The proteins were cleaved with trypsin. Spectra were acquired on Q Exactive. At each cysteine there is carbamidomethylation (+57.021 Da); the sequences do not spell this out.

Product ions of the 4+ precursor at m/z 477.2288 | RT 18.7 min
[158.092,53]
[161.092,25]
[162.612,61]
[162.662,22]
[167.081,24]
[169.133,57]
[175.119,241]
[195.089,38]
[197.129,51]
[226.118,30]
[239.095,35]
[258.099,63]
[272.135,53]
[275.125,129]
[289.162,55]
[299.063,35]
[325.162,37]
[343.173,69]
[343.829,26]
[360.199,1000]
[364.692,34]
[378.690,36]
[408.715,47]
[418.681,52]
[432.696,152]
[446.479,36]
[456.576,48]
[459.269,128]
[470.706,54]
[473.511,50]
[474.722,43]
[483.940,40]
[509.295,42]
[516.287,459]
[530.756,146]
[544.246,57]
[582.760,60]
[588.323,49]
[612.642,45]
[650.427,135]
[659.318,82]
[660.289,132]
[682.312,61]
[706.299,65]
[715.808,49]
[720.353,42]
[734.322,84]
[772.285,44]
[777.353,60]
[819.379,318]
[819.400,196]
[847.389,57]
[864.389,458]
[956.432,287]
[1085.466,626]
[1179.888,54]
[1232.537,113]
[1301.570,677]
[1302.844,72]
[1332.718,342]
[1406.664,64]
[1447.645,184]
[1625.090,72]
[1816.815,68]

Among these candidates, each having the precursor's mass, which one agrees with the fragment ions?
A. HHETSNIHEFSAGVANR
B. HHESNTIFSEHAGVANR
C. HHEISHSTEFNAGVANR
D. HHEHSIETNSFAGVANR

Option: A; peptide: HHETSNIHEFSAGVANR.

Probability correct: 99%
Fragment ions: 158.09: y1-NH3, 175.12: y1, 272.14: y2-NH3, 275.13: b2, 289.16: y2, 343.17: y3-NH3, 360.20: y3, 459.27: y4, 516.29: y5, 660.29: b11^2, 706.30: b6, 715.81: b13-NH3^2, 819.38: b7, 956.43: b8, 1085.47: b9, 1232.54: b10, 1301.57: b11-H2O, 1447.65: b13